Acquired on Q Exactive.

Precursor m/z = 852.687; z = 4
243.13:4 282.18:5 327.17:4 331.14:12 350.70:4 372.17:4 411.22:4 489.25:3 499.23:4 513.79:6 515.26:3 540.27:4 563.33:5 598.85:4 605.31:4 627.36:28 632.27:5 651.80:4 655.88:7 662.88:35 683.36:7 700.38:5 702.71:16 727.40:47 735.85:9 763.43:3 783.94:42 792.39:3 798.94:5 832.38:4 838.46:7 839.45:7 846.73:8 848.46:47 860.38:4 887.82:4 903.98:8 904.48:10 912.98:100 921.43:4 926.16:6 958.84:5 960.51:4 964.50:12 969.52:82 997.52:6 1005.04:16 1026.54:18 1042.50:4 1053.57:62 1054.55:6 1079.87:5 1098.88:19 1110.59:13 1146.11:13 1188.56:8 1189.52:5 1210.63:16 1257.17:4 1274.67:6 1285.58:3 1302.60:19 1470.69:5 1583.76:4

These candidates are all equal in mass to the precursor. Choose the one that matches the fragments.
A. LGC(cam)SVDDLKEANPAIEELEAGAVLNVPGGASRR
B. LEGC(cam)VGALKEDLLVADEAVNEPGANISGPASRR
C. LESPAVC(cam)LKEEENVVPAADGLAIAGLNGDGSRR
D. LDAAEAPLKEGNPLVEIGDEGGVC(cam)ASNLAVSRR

A. Matched ions (b and y): 38 for A, 2 for B, 3 for C and 2 for D.

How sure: 99%
Annotated peaks:
912.98 → y18++
969.52 → y19++
1053.57 → y21++
727.40 → y15++
848.46 → y17++
783.94 → y16++
662.88 → y14++
627.36 → y13++
1098.88 → y32+++
1302.60 → b12+
1026.54 → y30+++
1210.63 → y24++
1005.04 → y20++
702.71 → y21+++
1146.11 → y23++
1110.59 → y22++
331.14 → b3+
964.50 → y28+++
904.48 → y18-H2O++ iso1
735.85 → b14++
1188.56 → b11+
903.98 → y18-H2O++
683.36 → y7-NH3+
839.45 → y17-H2O++
926.16 → y27+++
997.52 → y29+++
513.79 → y10++
1274.67 → y25++
1470.69 → b14+
282.18 → PAI internal
563.33 → y11++
1079.87 → y31+++
632.27 → b6+
700.38 → y7+
651.80 → b12++
1042.50 → b19++
540.27 → PAIEE internal
860.38 → b8+
921.43 → b17++
832.38 → a8+
243.13 → IE internal
372.17 → IEE internal
887.82 → y26+++
960.51 → y19-H2O++
598.85 → y12++
350.70 → y7++
411.22 → PAIE internal
1583.76 → b15+
499.23 → b5-H2O+
1285.58 → b12-NH3+
792.39 → b15++